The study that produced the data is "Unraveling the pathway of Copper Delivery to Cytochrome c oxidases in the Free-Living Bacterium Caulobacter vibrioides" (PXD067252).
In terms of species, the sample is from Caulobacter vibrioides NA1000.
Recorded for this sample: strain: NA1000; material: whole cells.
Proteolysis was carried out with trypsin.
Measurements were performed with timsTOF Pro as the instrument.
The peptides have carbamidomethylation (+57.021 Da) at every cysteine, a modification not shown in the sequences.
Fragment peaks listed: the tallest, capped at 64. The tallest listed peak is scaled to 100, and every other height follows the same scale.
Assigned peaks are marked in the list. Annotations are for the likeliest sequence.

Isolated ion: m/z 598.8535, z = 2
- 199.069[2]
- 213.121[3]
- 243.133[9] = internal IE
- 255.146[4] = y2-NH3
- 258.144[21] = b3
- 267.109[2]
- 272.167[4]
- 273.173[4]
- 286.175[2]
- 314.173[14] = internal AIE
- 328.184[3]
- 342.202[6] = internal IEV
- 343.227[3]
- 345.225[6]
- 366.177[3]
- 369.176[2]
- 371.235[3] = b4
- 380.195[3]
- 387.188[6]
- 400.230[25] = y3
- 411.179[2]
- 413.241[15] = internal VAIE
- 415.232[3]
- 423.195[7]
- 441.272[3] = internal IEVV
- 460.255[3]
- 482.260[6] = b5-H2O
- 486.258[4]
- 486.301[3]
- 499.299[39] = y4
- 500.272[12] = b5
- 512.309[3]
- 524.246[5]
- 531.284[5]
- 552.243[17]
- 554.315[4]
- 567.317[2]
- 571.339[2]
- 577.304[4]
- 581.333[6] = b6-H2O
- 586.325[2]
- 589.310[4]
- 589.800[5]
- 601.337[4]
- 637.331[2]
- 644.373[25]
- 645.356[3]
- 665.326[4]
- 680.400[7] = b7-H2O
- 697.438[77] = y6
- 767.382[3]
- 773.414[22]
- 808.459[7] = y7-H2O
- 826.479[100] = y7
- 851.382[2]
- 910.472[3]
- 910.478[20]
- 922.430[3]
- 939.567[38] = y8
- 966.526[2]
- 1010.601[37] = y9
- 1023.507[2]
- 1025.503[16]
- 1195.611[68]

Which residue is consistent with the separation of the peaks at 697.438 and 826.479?
Here the gap is 129.041, a match for glutamate (E) with its residue mass of 129.043.

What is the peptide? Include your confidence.
SVAIEVVVQPR [secure]

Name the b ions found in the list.
b3, b4 and b5.